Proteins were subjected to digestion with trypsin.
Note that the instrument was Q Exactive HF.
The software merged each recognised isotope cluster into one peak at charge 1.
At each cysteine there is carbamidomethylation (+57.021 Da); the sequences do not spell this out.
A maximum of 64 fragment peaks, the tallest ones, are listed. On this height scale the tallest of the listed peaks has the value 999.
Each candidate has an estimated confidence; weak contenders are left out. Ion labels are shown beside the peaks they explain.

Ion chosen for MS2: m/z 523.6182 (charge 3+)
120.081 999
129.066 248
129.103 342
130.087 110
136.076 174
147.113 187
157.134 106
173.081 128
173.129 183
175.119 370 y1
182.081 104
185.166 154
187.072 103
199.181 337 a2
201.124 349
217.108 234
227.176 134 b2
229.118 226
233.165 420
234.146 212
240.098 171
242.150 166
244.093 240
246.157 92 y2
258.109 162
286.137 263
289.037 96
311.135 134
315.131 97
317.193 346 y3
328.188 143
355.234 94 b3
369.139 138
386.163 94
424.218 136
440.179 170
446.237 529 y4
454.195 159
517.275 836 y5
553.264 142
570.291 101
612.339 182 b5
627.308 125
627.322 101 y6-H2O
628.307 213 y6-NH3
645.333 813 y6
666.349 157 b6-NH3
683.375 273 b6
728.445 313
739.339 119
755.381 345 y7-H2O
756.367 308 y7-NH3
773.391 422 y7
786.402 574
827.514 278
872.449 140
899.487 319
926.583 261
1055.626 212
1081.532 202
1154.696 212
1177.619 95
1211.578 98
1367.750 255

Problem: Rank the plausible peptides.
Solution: LLQEQALQQAEAAR
Probability correct: 0.99

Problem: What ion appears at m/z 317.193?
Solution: m/z: 317.193 | Ion: y3 | Description: the last 3 residues (AAR), charge 1+

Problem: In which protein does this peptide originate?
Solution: Eukaryotic translation initiation factor 3 subunit A (TIF32, A0A8S8ZVP5), residues 650 to 663.

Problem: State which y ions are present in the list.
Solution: y1, y2, y3, y4, y5, y6 and y7.

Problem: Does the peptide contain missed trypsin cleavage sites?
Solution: Missed cleavages: none.